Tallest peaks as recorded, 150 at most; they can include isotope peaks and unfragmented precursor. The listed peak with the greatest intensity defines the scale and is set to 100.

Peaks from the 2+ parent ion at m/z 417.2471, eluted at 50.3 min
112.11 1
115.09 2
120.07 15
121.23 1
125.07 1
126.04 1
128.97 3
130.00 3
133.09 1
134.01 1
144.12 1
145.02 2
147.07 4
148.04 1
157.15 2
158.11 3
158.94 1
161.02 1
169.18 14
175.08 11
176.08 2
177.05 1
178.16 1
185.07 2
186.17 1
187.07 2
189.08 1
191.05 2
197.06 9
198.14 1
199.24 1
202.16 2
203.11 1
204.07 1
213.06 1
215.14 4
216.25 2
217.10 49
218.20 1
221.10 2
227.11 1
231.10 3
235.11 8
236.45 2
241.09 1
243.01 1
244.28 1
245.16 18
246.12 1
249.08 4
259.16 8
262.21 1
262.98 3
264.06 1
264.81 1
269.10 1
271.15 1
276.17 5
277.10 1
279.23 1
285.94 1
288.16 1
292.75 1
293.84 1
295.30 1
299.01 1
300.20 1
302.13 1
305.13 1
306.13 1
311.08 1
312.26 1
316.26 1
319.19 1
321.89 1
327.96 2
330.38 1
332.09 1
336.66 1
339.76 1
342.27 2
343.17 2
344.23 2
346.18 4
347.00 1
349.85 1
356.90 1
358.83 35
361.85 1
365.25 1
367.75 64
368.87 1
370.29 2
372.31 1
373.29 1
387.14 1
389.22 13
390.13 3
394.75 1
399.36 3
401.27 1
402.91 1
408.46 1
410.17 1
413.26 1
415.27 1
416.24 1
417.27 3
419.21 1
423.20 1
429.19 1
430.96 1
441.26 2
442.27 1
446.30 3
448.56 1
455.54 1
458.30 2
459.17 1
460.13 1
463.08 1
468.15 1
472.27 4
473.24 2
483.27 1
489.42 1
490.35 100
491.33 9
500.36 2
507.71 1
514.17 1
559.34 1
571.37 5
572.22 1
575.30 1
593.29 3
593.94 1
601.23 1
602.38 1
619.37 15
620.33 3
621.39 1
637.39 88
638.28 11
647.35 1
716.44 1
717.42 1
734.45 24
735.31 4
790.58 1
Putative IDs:
1) VPFTLTR, 99%
Modifications: none
Calculated monoisotopic mass: 832.4807 Da
Precursor mass error: -1.2 ppm
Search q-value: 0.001
From protein: Bacteriocin family protein (HKX05_05130, A0A7Y7QYR0)
Measured neutral mass: 832.480 Da
Order not fixed by the main ion series: none
Annotation:
ion	m/z
immonium F	120.07
y(1)-NH3	158.11
a(2)	169.18
y(1)	175.08
b(2)	197.06
y(2)-NH3	259.16
y(2)	276.17
y(6)-H2O++	358.83
y(6)++	367.75
y(3)	389.22
y(3) M+1	390.13
y(4)-H2O	472.27
y(4)	490.35
y(4) M+1	491.33
y(5)-H2O	619.37
y(5)	637.39
y(5) M+1	638.28
y(6)	734.45
y(6) M+1	735.31

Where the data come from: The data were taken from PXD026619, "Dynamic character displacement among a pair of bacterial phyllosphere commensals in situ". The study covers Rhizobium sp. Leaf68 and Sphingomonas sp. Leaf257. Digestion enzyme: trypsin. The instrument in this experiment was Orbitrap Fusion; ions were fragmented by HCD. Fragment tolerance: 0.5 m/z.